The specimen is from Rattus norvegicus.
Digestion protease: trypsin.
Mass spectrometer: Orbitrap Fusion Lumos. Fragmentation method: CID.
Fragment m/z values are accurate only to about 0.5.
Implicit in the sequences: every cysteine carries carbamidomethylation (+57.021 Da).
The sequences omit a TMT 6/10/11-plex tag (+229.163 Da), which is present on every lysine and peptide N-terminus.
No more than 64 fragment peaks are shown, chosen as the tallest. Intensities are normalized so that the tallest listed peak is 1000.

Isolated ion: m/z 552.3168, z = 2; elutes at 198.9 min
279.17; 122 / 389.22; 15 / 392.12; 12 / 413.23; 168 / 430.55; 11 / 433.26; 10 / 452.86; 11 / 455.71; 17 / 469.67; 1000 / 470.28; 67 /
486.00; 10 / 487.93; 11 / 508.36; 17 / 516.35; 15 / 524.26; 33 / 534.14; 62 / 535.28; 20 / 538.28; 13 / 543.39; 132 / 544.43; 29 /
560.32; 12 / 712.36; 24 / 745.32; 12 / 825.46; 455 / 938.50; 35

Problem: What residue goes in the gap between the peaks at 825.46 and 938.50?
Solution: That is a gap of 113.04, so it matches leucine or isoleucine (L/I) (residue mass 113.08).

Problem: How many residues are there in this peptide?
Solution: Peptide length = 8 residues.

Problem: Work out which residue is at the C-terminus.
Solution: F, phenylalanine.

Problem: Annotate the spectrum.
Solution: y_2 (279.17), b_5 (712.36), b_6 (825.46), b_7 (938.50), parent-H2O++ (543.39)

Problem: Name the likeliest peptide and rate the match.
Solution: ENAPAIIF, 0.99